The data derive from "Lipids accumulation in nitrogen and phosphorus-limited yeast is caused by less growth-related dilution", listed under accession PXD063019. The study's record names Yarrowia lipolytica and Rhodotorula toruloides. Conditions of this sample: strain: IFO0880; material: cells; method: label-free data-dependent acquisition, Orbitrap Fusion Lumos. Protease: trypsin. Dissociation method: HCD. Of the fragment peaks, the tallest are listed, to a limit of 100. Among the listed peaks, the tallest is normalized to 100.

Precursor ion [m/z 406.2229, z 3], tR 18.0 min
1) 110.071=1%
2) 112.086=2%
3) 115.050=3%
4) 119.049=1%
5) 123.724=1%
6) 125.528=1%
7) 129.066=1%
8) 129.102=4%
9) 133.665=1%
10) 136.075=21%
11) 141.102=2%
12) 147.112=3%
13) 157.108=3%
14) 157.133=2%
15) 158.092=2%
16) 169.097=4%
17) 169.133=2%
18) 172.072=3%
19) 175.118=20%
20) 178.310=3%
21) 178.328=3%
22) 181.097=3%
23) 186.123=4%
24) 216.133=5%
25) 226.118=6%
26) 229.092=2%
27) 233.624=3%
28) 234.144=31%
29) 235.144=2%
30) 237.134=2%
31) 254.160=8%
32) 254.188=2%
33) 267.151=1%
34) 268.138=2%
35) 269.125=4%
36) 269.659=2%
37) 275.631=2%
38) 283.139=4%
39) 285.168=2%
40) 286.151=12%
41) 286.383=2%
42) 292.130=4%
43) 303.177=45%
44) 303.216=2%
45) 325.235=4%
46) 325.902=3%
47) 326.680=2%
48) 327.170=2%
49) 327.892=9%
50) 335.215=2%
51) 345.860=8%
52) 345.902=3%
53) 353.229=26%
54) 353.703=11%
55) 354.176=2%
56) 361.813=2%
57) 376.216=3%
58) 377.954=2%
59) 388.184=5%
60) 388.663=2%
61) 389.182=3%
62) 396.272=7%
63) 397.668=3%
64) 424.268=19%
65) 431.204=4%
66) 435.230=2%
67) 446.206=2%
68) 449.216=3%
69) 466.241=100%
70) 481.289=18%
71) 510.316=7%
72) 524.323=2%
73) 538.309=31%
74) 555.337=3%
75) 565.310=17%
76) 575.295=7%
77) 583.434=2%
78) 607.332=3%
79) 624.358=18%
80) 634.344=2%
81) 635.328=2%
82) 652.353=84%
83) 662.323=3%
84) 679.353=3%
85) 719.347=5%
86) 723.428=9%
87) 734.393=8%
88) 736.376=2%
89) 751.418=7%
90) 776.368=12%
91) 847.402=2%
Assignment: RPVAGGNVYQR, high, 99%
Mods: none
Chemical formula: C52H85N19O15
Intensity explained: 75%
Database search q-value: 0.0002
Observed mass: 1215.647 Da
Annotated peaks: 112.086 R-17 immonium | 115.050 int GG | 129.066 int AG | 136.075 Y immonium | 157.108 y1-18 | 158.092 y1-17 | 172.072 int GN | 175.118 y1 | 229.092 int GGN | 233.624 y3^2+ | 237.134 b2-17 | 254.160 b2 | 269.659 b6^2+ | 285.168 y2-18 | 286.151 y2-17 | 292.130 int YQ | 303.177 y2 | 325.235 a3 | 326.680 b7^2+ | 335.215 b3-18 | 353.229 b3 | 376.216 b8^2+ | 396.272 a4 | 424.268 b4 | 449.216 y3-17 | 466.241 y3 | 481.289 b5 | 510.316 a6 | 538.309 b6 | 565.310 y4 | 624.358 a7 | 634.344 b7-18 | 635.328 b7-17 | 652.353 b7 | 662.323 y5-17 | 679.353 y5 | 719.347 y6-17 | 723.428 a8 | 734.393 b8-17 | 736.376 y6 | 751.418 b8 | 776.368 y7-17 | 847.402 y8-17